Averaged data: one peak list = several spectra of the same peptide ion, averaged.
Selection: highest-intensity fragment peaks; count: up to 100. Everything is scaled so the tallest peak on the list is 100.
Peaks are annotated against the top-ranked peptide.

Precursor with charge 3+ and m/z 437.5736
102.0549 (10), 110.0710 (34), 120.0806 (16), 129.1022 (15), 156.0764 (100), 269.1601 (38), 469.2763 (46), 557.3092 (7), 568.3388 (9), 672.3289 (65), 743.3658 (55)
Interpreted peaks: immonium E at 102.0549; immonium H at 110.0710; y1 at 156.0764; y2 at 269.1601; y4 at 469.2763; y5 at 568.3388; b6 at 672.3289; b7 at 743.3658
Interpretation: ASRLEDAVTVLH - secure
Elemental formula: C56H95N17O19; Monoisotopic mass: 1309.6990 Da; Intensity explained: 90%; Protein's organism: Escherichia coli; Order not shown by the fragments: A1-D6, T9-V10

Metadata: Sample origin: Escherichia coli. Method used for fragmentation: HCD.